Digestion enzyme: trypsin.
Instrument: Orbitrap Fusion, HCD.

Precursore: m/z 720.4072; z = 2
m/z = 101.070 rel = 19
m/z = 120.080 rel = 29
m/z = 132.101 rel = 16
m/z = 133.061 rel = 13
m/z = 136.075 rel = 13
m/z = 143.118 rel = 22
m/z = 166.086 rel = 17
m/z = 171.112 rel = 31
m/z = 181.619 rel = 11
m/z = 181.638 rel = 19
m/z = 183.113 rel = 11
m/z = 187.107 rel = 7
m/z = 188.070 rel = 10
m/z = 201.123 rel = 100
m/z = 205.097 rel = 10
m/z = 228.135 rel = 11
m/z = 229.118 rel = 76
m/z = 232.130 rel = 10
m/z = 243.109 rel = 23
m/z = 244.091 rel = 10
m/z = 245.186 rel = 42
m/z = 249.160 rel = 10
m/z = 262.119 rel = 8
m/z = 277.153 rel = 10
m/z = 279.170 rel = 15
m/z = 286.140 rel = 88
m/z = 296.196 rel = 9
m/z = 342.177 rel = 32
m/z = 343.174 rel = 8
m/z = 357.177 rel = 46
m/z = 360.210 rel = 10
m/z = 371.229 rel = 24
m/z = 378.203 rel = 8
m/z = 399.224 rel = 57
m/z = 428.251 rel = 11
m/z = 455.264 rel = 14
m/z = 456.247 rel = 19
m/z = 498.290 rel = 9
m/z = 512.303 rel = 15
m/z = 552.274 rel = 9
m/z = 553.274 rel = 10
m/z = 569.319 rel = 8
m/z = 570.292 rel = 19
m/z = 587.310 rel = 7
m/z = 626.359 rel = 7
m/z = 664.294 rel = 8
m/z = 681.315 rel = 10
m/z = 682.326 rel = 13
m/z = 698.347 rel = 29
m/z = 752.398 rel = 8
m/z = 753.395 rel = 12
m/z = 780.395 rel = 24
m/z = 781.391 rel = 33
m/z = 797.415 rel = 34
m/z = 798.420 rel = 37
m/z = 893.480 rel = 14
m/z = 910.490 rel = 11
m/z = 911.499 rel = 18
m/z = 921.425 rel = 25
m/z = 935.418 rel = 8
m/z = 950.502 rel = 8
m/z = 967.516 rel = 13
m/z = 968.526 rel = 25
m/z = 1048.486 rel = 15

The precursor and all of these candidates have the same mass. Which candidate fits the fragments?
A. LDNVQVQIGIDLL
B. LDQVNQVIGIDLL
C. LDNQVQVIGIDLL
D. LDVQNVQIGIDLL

Option B: LDQVNQVIGIDLL. b and y ions with a match: 8 for A, 11 for B, 9 for C and 9 for D.

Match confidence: high
Interpreted peaks: y1 = 132.101 | y2 = 245.186 | y3 = 360.210 | b2 = 229.118 | b3 = 357.177 | b4 = 456.247 | b5 = 570.292 | b6 = 698.347 | b7 = 797.415 | b8 = 910.490 | b9 = 967.516 | y5-H2O = 512.303 | b5-H2O = 552.274 | b6-NH3 = 681.315 | b7-NH3 = 780.395 | b8-NH3 = 893.480 | b9-NH3 = 950.502 | a2 = 201.123 | a4 = 428.251 | GID internal = 286.140 | QVN internal = 342.177 | IGID internal = 399.224 | NQVI internal = 455.264 | Q immonium = 101.070